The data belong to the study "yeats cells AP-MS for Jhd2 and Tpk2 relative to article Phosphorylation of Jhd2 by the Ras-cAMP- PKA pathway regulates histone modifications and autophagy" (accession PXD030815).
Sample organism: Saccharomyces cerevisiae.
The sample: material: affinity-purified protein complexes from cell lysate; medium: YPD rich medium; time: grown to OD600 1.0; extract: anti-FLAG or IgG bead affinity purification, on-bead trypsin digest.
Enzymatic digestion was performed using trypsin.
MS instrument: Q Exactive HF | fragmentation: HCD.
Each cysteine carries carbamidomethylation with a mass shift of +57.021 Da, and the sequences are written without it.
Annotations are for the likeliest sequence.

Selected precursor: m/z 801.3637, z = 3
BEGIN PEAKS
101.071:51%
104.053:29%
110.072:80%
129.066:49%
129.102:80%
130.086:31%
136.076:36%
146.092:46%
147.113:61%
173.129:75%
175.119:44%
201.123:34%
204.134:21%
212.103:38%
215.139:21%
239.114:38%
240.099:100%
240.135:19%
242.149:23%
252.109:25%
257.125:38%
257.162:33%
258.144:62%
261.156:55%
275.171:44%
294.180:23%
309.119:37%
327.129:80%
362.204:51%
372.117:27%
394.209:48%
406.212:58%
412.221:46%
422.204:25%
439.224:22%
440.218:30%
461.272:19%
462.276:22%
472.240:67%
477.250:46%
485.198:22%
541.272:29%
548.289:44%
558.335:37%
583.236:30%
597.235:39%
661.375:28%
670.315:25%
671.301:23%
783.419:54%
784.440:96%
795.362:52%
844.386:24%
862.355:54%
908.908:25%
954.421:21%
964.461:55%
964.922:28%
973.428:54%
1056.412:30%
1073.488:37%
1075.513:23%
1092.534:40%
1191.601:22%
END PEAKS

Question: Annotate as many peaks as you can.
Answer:
ion	m/z
y(1)	147.113
y(2)	275.171
y(3)	406.212
y(4)	477.250
y(5)	548.289
y(6)	661.375
y(8)++	439.224
y(10)	1092.534
y(11)	1191.601
y(15)++	844.386
y(16)++	908.908
y(17)++	973.428
y(19)++	1073.488
b(2)	257.125
y(1)-H2O	129.102
y(1)-NH3	130.086
y(2)-H2O	257.162
y(2)-NH3	258.144
y(10)-NH3	1075.513
y(17)-NH3++	964.922
b(2)-H2O	239.114
b(2)-NH3	240.099
b(3)-NH3	327.129
b(4)-NH3	440.218
b(9)-H2O	1056.412
b(10)-H2O++	597.235
b(15)-H2O++	862.355
b(17)-H2O++	954.421
a(1)	101.071
precursor-H2O+++	795.362
internal SI-CO	173.129
internal SI	201.123
immonium M	104.053
immonium H	110.072

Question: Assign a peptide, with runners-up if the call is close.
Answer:
- QQSIEEDEDHVQSTDIAAMQK | 99%

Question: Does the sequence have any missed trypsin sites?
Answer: None present.

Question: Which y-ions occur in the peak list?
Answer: y1, y2, y3, y4, y5, y6, y8, y10, y11, y15, y16, y17 and y19.